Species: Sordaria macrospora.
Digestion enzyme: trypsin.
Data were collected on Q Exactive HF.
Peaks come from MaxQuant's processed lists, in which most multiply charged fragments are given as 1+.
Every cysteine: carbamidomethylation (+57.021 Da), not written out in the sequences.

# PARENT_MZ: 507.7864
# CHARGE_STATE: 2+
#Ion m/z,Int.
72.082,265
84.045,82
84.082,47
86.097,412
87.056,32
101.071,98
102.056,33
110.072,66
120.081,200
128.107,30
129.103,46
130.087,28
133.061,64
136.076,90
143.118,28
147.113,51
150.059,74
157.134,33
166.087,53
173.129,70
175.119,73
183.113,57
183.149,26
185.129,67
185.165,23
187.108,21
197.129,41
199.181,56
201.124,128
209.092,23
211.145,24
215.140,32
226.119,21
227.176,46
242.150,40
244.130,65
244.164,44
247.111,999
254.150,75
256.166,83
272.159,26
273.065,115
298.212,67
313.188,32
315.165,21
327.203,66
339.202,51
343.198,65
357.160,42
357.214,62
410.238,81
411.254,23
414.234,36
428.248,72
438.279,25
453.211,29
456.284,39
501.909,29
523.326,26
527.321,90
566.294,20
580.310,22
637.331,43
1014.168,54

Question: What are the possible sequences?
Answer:
* VTAALALQPM: 99%

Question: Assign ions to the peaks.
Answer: 247.111 y2; 86.097 immonium L/I; 72.082 immonium V; 201.124 b2; 101.071 immonium Q; 527.321 b6; 256.166 AAL internal; 84.045 immonium Q-NH3; 410.238 ALQP internal; 254.150 b3-H2O; 150.059 y1; 173.129 a2; 185.129 AL internal; 298.212 LAL internal; 327.203 AALA internal; 343.198 b4; 244.130 TAA internal; 357.214 TAAL internal; 183.113 b2-H2O; 339.202 LQP internal; 244.164 a3; 357.160 y3-H2O; 242.150 LQ internal; 456.284 b5; 157.134 AL-CO internal; 313.188 ALQ internal; 272.159 b3; 226.119 QP internal

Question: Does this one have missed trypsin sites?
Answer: Zero.

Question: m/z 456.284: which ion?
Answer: The peak at m/z 456.284 is assigned to b5, which represents the first 5 residues (VTAAL), charge 1+.